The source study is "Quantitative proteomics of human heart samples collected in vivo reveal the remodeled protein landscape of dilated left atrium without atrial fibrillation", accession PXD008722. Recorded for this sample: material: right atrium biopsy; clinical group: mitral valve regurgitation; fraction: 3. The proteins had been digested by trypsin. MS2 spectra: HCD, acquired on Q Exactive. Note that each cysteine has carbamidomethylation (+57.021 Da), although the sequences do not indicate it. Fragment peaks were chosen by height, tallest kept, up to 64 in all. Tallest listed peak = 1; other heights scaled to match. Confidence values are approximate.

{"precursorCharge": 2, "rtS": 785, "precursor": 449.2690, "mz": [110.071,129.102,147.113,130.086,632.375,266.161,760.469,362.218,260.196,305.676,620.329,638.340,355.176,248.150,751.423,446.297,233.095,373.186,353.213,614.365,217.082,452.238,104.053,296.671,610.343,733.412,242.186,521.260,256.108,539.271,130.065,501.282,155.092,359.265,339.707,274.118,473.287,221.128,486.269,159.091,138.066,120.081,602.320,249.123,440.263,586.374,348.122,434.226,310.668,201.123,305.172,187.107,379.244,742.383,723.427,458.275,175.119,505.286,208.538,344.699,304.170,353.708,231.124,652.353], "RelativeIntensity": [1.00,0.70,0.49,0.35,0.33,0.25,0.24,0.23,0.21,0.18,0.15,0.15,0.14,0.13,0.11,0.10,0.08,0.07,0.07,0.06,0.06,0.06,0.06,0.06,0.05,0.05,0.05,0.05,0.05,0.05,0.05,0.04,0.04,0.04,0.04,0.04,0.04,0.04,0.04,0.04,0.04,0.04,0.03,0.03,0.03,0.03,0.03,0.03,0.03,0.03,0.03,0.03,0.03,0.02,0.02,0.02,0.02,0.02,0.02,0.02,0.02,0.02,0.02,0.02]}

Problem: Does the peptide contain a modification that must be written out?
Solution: No reportable modification.

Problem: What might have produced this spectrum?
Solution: HKWSVLK
Conf.: 99%

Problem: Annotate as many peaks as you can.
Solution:
| m/z | ion |
|---|---|
| 110.071 | imm(H) |
| 129.102 | y1-H2O |
| 130.086 | y1-NH3 |
| 147.113 | y1 |
| 159.091 | imm(W) |
| 187.107 | internal SV |
| 242.186 | y2-H2O |
| 248.150 | b2-H2O |
| 256.108 | internal WS-H2O |
| 260.196 | y2 |
| 266.161 | b2 |
| 274.118 | internal WS |
| 310.668 | b5-H2O^2 |
| 355.176 | internal WSV-H2O |
| 359.265 | y3 |
| 373.186 | internal WSV |
| 434.226 | b3-H2O |
| 440.263 | parent-H2O^2 |
| 446.297 | y4 |
| 452.238 | b3 |
| 486.269 | internal WSVL |
| 501.282 | internal KWSV |
| 521.260 | b4-H2O |
| 539.271 | b4 |
| 610.343 | a5 |
| 614.365 | y5-H2O |
| 620.329 | b5-H2O |
| 632.375 | y5 |
| 638.340 | b5 |
| 723.427 | a6 |
| 733.412 | b6-H2O |
| 751.423 | b6 |
| 760.469 | y6 |